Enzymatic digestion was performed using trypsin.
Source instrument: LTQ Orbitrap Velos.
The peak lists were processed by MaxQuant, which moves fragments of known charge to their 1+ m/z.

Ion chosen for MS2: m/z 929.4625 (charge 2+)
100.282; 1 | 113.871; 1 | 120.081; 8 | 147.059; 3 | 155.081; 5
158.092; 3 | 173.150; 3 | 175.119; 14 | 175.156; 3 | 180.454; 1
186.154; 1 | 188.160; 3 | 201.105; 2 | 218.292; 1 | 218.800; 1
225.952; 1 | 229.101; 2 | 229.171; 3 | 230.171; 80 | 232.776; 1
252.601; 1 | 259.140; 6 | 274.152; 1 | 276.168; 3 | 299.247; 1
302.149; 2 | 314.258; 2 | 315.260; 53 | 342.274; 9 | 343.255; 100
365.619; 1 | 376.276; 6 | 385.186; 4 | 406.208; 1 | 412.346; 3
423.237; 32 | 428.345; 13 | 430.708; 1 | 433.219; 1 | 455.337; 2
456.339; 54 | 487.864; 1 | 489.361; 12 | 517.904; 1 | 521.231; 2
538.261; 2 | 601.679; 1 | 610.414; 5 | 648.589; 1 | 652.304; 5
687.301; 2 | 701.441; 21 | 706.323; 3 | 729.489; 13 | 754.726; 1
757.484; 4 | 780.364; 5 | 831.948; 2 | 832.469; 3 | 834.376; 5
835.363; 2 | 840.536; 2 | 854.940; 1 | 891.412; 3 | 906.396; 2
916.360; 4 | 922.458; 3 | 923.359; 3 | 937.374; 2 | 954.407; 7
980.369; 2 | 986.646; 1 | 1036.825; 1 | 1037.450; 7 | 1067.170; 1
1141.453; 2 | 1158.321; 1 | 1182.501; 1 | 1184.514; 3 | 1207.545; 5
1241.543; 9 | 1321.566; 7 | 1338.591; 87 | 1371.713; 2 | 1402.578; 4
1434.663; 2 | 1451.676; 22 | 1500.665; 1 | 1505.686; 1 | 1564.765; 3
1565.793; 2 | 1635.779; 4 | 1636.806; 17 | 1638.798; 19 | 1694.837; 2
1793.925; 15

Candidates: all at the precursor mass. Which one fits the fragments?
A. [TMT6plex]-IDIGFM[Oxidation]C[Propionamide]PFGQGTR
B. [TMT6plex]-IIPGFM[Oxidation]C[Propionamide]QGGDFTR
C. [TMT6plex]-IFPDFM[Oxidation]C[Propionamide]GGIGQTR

The answer is B, [TMT6plex]-IIPGFM[Oxidation]C[Propionamide]QGGDFTR. For the b and y ions, the match counts are 3 for A, 12 for B and 3 for C.

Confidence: 99%
Fragment annotation:
120.08	F immonium
155.08	int(PG)
158.09	y(1)-NH3
175.12	y(1)
230.17	cleaved tag
259.14	y(2)-NH3
276.17	y(2)
302.15	int(PGF)
315.26	a(1)
343.26	b(1)
406.21	y(3)-NH3
423.24	y(3)
428.35	a(2)
456.34	b(2)
521.23	y(4)-NH3
538.26	y(4)
610.41	b(4)
652.30	y(6)
729.49	a(5)
757.48	b(5)
780.36	y(7)
937.37	y(8)-NH3
954.41	y(8)
1037.45	y(9)-CH4SO
1184.51	y(10)-CH4SO
1241.54	y(11)-CH4SO
1338.59	y(12)-CH4SO
1402.58	y(12)
1451.68	y(13)-CH4SO
1564.77	b(12)-H2O